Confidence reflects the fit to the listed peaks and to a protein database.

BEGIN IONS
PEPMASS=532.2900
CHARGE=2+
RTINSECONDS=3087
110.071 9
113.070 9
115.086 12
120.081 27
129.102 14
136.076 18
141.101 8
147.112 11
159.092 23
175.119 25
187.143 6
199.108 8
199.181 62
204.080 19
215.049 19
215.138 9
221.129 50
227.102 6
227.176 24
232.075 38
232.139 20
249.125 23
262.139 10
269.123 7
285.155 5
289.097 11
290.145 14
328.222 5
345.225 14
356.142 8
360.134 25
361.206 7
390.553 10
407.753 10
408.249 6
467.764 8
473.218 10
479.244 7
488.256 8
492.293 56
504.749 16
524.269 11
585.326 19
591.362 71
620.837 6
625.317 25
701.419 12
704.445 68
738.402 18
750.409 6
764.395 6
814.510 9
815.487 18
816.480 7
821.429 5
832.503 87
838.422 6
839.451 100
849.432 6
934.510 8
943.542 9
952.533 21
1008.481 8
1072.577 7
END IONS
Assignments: 120.081 -> imm F, 175.119 -> y1+, 204.080 -> a2+, 232.075 -> b2+, 232.139 -> y2+, 289.097 -> internal C[Carbamidomethyl]Q, 345.225 -> y3+, 360.134 -> b3+, 473.218 -> b4+, 488.256 -> y8-NH3++, 492.293 -> y4+, 591.362 -> y5+, 704.445 -> y6+, 832.503 -> y7+
Candidates:
- AC[Carbamidomethyl]QLVFIGR (confident)
Chemical formula: C47H78N14O12S | Calculated monoisotopic mass: 1062.5644 Da | Intensity explained: 39% | Backbone bonds with an ion: 7 of 8 | Species: Mus musculus | Neutral mass: 1062.565 Da | Residues the ladder does not order: A1-C2

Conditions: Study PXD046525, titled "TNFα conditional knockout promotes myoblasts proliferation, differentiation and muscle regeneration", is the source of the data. Source species: Mus musculus. Sample conditions: material: primary myoblasts; genotype: floxed control (Tnf flox); time: 2 days differentiation; extract: cytoplasmic protein fraction. The proteins were cleaved with trypsin. For these measurements the instrument was Orbitrap Exploris 480 and fragmentation was done by HCD.